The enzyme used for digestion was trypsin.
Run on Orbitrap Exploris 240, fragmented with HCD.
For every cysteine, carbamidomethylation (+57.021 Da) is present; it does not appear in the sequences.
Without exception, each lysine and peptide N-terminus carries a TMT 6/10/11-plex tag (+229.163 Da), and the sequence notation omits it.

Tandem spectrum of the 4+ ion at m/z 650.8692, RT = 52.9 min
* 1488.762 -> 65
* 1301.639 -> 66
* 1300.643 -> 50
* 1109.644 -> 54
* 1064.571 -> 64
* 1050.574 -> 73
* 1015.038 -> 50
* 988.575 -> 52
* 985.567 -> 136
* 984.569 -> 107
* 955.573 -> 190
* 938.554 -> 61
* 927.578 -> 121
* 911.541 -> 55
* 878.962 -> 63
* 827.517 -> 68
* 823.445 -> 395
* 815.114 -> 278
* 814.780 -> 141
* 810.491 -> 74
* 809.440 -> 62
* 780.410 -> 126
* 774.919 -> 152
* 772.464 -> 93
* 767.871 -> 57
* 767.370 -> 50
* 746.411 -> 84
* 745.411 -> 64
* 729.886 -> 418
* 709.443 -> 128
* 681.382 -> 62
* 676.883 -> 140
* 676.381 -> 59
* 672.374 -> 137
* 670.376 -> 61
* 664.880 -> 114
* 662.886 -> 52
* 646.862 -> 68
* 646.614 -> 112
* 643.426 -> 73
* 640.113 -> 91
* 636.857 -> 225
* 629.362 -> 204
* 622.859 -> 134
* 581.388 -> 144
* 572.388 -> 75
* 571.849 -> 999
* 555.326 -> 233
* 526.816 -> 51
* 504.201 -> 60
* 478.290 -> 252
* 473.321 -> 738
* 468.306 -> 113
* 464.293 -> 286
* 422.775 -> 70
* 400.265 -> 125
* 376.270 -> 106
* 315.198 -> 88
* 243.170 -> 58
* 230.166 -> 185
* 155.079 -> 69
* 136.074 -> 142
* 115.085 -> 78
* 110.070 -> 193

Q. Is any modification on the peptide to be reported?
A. Yes, it has deamidation on N11.

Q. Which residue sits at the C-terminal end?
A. Lysine, symbol K.

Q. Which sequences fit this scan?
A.
1. VRIQTQPGYAN[Deamidated]TLREAVPK	99%

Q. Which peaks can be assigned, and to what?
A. {"immonium Y": 136.074, "internal PG": 155.079, "cleaved tag": 230.166, "b2²⁺": 243.170, "y1": 376.270, "b2-NH3": 468.306, "y2": 473.321, "b6²⁺": 478.290, "internal PGYAN[Deamidated]": 504.201, "b7²⁺": 526.816, "b8²⁺": 555.326, "y8²⁺": 571.849, "y3": 572.388, "b3-NH3": 581.388, "y9²⁺": 629.362, "b9²⁺": 636.857, "y4": 643.426, "prec-NH3⁴⁺": 646.614, "prec-NH3⁴⁺ iso1": 646.862, "y10²⁺": 664.880, "b10²⁺": 672.374, "b4-NH3": 709.443, "b11²⁺": 729.886, "y11²⁺": 746.411, "y5": 772.464, "y12²⁺": 774.919, "b12²⁺": 780.410, "b5-NH3": 810.491, "y13²⁺": 823.445, "b5": 827.517, "y14-NH3²⁺": 878.962, "y6-NH3": 911.541, "a6": 927.578, "b6-NH3": 938.554, "b6": 955.573, "b16²⁺": 1015.038, "b17²⁺": 1064.571, "b8": 1109.644}

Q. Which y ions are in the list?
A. y1, y2, y3, y4, y5, y8, y9, y10, y11, y12 and y13.